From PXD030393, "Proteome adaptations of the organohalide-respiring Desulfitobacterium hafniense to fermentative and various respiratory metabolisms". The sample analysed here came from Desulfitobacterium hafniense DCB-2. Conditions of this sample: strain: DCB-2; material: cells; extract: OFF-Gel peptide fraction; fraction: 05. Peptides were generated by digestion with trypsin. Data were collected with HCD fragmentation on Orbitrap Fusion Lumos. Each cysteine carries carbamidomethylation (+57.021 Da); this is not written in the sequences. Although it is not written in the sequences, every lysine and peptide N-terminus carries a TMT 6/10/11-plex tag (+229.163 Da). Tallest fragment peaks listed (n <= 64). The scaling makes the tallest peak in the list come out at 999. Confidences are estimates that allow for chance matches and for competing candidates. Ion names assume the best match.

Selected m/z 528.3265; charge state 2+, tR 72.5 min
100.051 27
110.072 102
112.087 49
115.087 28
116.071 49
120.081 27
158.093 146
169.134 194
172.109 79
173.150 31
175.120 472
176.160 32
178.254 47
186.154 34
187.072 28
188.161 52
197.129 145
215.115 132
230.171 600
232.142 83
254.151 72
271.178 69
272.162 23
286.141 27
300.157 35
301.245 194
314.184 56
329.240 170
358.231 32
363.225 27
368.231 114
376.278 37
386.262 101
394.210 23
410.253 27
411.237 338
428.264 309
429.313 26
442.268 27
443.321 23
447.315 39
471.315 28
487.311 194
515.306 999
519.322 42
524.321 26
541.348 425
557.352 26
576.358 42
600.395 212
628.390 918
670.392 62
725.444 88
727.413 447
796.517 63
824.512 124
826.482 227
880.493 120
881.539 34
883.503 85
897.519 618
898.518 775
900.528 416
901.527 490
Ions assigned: y1 +R at 175.120 | y2 +G at 232.142 | y4 +PV at 428.264 | y5 +I at 541.348 | y5^2 at 271.178 | y6 +E at 670.392 | y7 +G at 727.413 | b1 +V at 329.240 | b2 +G at 386.262 | b3 +E at 515.306 | b4 +I at 628.390 | b5 +P at 725.444 | b6 +V at 824.512 | b7 +G at 881.539 | y1-17 at 158.093 | y2-17 at 215.115 | y3-17 at 314.184 | y4-18 at 410.253 | y4-17 at 411.237 | y5-17 at 524.321 | a1 at 301.245 | a3 at 487.311 | a4 at 600.395 | a6 at 796.517 | precursor-18^2 at 519.322 | int. PV-28 at 169.134 | int. GE at 187.072 | int. PV at 197.129 | int. PVG at 254.151 | int. GEI at 300.157 | Imm-R-17 at 112.087 | cleaved tag at 230.171
ID: VGEIPVGR (confidence 99%)
Chemical formula: C44[13C]4H83N12[15N]O13
Calculated monoisotopic mass: 1054.6338 Da
Share of listed intensity explained: 65%
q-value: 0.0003
From protein: Acriflavin resistance protein (Dhaf_4520, B8FWM3)
Protein positions: 490-497
Precursor neutral mass: 1054.638 Da